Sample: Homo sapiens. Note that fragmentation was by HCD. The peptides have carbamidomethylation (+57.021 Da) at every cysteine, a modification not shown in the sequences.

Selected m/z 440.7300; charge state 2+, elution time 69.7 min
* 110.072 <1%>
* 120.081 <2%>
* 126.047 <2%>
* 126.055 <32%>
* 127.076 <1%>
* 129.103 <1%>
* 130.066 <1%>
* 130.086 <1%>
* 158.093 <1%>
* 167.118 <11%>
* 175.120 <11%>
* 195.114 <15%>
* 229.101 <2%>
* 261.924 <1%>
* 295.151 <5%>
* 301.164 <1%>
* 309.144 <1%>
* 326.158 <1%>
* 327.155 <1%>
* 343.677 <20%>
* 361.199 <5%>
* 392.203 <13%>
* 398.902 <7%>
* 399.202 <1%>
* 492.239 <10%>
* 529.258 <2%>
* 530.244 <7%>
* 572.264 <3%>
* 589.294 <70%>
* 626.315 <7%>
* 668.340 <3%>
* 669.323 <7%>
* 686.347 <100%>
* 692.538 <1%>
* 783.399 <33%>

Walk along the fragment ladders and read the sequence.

The uncharged mass of the precursor at m/z 440.7300 (2+) is 879.445 Da.

y ladder, starting at 19.018 for water plus a proton, read from the C-terminus:
y1 175.120: +156.102 = R
y2 361.199: +186.079 = W
y3 492.239: +131.040 = M
y4 589.294: +97.055 = P
y5 686.347: +97.053 = P
y6 783.399: +97.052 = P
Taking the last y ion from MH+ leaves 97.05 = P

The assignment is PPPPMWR, and calculation gives its mass as 879.443 Da.

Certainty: 99%
Labelled peaks: y1-NH3 (158.093); a2 (167.118); y1 (175.120); b2 (195.114); internal PM (229.101); y4^2 (295.151); y5^2 (343.677); y2 (361.199); y6^2 (392.203); y3 (492.239); y4-NH3 (572.264); y4 (589.294); y5-NH3 (669.323); y5 (686.347); y6 (783.399)